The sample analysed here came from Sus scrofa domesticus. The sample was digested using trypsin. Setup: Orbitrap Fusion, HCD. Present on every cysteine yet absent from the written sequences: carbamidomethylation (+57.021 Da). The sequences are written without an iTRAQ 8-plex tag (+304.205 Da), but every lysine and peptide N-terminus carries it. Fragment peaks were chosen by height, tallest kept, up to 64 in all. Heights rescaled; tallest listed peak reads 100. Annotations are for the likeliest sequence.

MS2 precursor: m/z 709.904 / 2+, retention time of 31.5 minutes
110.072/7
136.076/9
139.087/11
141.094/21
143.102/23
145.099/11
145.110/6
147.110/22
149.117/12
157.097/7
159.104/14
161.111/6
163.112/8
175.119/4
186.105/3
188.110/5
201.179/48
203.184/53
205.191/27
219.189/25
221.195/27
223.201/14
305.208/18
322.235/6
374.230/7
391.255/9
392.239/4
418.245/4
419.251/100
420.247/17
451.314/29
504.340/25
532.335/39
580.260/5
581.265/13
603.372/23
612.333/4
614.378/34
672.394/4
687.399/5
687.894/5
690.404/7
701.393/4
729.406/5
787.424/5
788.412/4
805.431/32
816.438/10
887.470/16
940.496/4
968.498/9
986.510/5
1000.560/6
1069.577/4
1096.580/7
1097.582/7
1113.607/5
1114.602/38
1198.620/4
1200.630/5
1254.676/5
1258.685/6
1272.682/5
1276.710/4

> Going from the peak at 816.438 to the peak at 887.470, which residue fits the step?
The difference is 71.032, which corresponds to alanine (A), residue mass 71.037.

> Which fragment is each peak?
419.251 is b1; 532.335 is b2; 614.378 is y2; 805.431 is b5; 451.314 is y1; 504.340 is a2; 603.372 is b3; 305.208 is whole tag; 887.470 is y5; 816.438 is y4; 968.498 is b6; 136.076 is imm Y; 391.255 is a1; 690.404 is b4; 1000.560 is y6; 729.406 is y3; 787.424 is b5-H2O; 940.496 is a6; 788.412 is b5-NH3; 672.394 is b4-H2O; 701.393 is prec-NH3²⁺

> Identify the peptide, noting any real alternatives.
- NIASDYK [very high]

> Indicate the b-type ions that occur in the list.
b1, b2, b3, b4, b5 and b6.

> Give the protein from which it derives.
Nebulin isoform 3 (A0A481BBQ7), residues 1296 to 1302; the same sequence is also encoded elsewhere (other genes: 40).